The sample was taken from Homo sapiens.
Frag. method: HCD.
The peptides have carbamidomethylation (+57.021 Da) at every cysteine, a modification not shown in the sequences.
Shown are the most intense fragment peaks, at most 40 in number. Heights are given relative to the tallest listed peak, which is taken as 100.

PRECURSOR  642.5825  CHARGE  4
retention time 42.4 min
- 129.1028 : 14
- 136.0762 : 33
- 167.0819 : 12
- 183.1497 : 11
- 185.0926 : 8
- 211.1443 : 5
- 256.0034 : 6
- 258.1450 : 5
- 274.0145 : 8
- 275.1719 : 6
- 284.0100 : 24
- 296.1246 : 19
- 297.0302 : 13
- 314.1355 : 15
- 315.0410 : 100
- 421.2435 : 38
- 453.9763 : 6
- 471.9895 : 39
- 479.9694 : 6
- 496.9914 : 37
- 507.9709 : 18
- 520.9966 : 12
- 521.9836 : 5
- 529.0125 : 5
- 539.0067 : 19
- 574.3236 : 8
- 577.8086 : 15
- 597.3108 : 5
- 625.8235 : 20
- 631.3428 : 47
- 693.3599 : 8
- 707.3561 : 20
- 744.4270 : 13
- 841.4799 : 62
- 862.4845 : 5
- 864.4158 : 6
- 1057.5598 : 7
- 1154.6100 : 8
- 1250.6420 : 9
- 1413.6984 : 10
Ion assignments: 841.48 y8, 631.34 y6, 421.24 y8^2+, 136.08 imm(Y), 707.36 b13^2+, 625.82 b12^2+, 296.12 internal-PSE-H2O, 577.81 y11^2+, 314.14 internal-PSE, 129.10 y1-H2O, 744.43 y7, 167.08 internal-PS-H2O, 183.15 internal-PL-CO, 1413.70 b13, 1250.64 b12, 574.32 y5, 1154.61 y11, 185.09 internal-PS, 1057.56 y10, 275.17 y2, 258.15 y2-NH3, 211.14 internal-PL, 862.48 b8, 597.31 b11^2+
Peptide: AKPHLSEVTTEGYPSEPLGGLEQK, probability 90%
Protein match: Protein FAM234B (FAM234B, A2RU67) | Residues: 70-93 | Species: Homo sapiens | Measured neutral mass: 2566.301 Da | Order taken from the database: A1-V8, T9-E11, S15-E16, G20-E22, Q23-K24